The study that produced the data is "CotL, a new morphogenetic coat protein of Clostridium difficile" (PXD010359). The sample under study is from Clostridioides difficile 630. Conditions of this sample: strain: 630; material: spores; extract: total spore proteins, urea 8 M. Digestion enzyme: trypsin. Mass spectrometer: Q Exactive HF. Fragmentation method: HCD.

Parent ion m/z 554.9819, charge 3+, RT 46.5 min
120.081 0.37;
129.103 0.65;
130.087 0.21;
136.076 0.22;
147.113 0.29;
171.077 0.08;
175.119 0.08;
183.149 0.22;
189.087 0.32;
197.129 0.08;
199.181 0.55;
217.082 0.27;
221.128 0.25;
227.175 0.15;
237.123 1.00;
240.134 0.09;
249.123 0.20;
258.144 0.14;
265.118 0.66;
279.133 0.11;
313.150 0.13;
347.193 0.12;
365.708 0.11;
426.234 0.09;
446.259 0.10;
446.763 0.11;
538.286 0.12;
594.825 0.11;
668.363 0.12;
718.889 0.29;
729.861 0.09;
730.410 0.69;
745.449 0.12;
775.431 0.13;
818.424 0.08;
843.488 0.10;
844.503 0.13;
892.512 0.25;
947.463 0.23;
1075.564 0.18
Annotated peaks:
147.113  y1 +K
347.193  y3 +AE
446.259  y4 +V
818.424  y7 +DEK
947.463  y8 +E
1075.564  y9 +K
538.286  y9²⁺
594.825  y10²⁺ +I
668.363  y11²⁺ +F
718.889  y12²⁺ +T
775.431  y13²⁺ +L
227.175  b2 +IL
129.103  y1-H2O
130.087  y1-NH3
258.144  y2-H2O
199.181  a2
120.081  immonium F
Ranking:
- ILTFIKEDEKVAEK (very high)
Modified residues: none
Formula: C76H127N17O24
Calculated monoisotopic mass: 1661.9240 Da
Mass error: -0.1 ppm
Share of listed intensity explained: 42%
Backbone bonds with an ion: 10 of 13
From protein: histidine kinase (CD630_14920, Q18C12)
Measured neutral mass: 1661.924 Da
Order taken from the database: D8-K10, A12-E13